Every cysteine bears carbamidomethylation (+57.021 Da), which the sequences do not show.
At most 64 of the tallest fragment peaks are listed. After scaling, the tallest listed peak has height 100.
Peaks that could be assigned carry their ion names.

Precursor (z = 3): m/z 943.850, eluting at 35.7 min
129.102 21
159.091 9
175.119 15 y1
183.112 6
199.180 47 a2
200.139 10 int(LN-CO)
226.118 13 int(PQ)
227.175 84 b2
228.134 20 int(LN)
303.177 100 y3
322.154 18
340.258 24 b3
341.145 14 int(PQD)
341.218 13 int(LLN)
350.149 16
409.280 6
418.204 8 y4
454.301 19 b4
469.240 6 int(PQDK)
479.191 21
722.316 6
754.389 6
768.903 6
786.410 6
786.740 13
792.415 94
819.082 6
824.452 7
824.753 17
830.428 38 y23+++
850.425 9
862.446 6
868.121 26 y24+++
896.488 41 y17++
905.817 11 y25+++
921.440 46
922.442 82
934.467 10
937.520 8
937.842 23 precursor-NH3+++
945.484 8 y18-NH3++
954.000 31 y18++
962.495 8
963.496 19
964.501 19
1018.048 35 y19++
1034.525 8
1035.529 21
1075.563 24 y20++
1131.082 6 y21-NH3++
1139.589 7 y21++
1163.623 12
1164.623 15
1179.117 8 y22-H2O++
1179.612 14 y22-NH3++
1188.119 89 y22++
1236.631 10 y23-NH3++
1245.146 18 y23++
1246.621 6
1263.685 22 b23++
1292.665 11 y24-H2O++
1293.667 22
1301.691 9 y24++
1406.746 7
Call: ILLNPQDKDGSFSVVITGLRKEDAGR selected as M+1
Est. probability: 0.90
Molecular formula: C123H206N36O40 | Intensity explained: 59% | Bonds covered: 12 of 25 | Order not shown by the fragments: G10-E22, A24-G25

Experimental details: The sample was prepared from Homo sapiens. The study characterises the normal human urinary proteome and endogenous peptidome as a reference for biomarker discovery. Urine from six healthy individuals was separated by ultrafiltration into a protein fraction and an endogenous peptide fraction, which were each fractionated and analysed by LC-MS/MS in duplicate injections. Sample conditions: material: urine; clinical group: healthy; extract: protein fraction (ultrafiltration retentate, digested); fraction: fraction 7-9; method: LC-MS/MS, Q Exactive. Fragmentation used: HCD.